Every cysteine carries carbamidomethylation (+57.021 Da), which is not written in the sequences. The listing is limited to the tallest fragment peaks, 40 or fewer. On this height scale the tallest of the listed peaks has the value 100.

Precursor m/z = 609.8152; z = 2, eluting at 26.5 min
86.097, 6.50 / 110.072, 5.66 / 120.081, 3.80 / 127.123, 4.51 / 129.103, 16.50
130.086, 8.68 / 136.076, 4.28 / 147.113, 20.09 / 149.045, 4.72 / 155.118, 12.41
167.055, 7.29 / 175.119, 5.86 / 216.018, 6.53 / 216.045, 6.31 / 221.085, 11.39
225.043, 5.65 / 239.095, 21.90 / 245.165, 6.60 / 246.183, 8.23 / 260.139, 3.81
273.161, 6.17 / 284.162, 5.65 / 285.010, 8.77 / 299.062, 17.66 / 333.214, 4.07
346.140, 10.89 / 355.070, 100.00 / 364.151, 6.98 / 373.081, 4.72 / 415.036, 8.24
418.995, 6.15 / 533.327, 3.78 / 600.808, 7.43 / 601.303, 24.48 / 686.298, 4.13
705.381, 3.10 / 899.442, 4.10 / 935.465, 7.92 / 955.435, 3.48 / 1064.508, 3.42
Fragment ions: {"y1": 147.113, "y2": 246.183, "y3": 333.214, "y5": 533.327, "y7": 705.381, "y9": 935.465, "y10": 1064.508, "b1": 155.118, "b2": 284.162, "b6": 686.298, "y1-H2O": 129.103, "y1-NH3": 130.086, "b9-H2O": 955.435, "a1": 127.123, "p-H2O^2": 600.808, "p-NH3^2": 601.303}
Candidates: {"(+26.02)-KETEGDVTSVK": "fairly high, 90%"}
Calculated monoisotopic mass: 1217.6139 Da
Precursor error: +1.6 ppm
Intensity explained: 33%
Precursor neutral mass: 1217.616 Da

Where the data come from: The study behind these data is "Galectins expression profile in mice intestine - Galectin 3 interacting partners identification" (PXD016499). Source organism: Mus musculus. Experimental condition: strain: C57BL/6; material: jejunum enterocytes. Digest: trypsin. These are HCD spectra.